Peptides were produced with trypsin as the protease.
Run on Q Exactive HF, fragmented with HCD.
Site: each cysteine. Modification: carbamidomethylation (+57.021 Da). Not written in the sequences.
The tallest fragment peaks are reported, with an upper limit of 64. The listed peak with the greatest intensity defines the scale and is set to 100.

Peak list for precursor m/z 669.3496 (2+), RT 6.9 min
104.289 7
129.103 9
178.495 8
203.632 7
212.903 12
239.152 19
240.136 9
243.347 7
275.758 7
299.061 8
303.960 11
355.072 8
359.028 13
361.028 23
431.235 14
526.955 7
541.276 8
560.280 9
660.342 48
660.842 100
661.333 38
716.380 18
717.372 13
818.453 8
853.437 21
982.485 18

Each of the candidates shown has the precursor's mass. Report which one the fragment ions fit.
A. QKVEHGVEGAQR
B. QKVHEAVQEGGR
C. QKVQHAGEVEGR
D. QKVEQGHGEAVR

The peptide is QKVEHGVEGAQR (A).

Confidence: 0.99
Peak assignments: 239.152 = b2-H2O, 240.136 = b2-NH3, 431.235 = y4, 541.276 = y10++, 560.280 = y5, 660.342 = prec-H2O++, 660.842 = prec-NH3++, 661.333 = b6-H2O, 716.380 = y7, 853.437 = y8, 982.485 = y9